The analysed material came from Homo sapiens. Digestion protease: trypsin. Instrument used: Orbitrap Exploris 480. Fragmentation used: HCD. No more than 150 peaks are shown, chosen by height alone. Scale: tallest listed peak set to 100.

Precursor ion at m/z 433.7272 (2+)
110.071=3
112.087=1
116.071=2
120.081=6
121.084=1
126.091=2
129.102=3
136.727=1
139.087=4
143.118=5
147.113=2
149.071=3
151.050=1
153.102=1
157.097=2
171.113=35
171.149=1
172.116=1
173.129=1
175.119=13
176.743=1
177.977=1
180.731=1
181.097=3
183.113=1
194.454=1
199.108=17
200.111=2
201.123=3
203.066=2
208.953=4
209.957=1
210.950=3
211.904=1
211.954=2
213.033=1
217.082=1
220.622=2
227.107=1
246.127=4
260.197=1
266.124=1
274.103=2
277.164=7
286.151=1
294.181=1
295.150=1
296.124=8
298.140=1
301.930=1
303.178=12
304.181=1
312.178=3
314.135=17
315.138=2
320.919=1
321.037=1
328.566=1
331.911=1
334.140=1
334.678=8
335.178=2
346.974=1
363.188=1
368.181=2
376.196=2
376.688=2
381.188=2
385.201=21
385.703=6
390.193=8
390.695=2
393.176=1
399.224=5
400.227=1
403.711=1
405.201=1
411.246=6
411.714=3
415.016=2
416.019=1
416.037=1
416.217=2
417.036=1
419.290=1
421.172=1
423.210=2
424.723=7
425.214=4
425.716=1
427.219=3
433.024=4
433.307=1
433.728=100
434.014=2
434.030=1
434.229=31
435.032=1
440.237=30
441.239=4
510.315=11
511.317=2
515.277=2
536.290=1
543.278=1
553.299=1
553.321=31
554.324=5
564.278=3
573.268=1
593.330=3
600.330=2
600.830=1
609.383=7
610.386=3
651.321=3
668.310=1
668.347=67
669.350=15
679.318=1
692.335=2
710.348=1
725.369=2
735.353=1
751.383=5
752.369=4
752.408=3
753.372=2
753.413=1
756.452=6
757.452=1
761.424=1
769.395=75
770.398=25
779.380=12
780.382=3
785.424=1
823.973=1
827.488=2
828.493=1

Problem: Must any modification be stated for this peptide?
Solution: No, nothing to report.

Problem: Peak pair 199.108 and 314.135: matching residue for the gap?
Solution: The distance between the peaks is 115.027, which fits the residue mass of aspartate (D), 115.027.

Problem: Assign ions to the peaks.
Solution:
  175.119 y1 +R
  303.178 y2 +Q
  440.237 y3 +H
  553.321 y4 +I
  277.164 y4++
  668.347 y5 +D
  334.678 y5++
  769.395 y6 +T
  385.201 y6++
  199.108 b2 +PT
  314.135 b3 +D
  427.219 b4 +I
  564.278 b5 +H
  692.335 b6 +Q
  286.151 y2-NH3
  423.210 y3-NH3
  536.290 y4-NH3
  651.321 y5-NH3
  751.383 y6-H2O
  752.369 y6-NH3
  376.196 y6-H2O++
  376.688 y6-NH3++
  181.097 b2-H2O
  296.124 b3-H2O
  171.113 a2
  399.224 a4
  424.723 precursor-H2O++
  425.214 precursor-NH3++
  433.728 precursor++
  217.082 TD internal
  266.124 HQ internal
  110.071 immonium H
  112.087 immonium R-NH3
  172.116 a2 isotope
  200.111 b2 isotope
  304.181 y2 isotope
  315.138 b3 isotope
  335.178 y5++ isotope
  385.703 y6++ isotope
  400.227 a4 isotope
  425.716 precursor-NH3++ isotope
  434.229 precursor++ isotope
  441.239 y3 isotope
  554.324 y4 isotope
  669.350 y5 isotope
  753.372 y6-NH3 isotope
  770.398 y6 isotope

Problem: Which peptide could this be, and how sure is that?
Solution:
- PTDIHQR [almost certain]

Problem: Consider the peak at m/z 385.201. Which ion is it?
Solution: m/z 385.201 is labelled y6++, which refers to the last 6 residues (TDIHQR), charge 2+.

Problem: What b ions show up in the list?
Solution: b2, b3, b4, b5 and b6.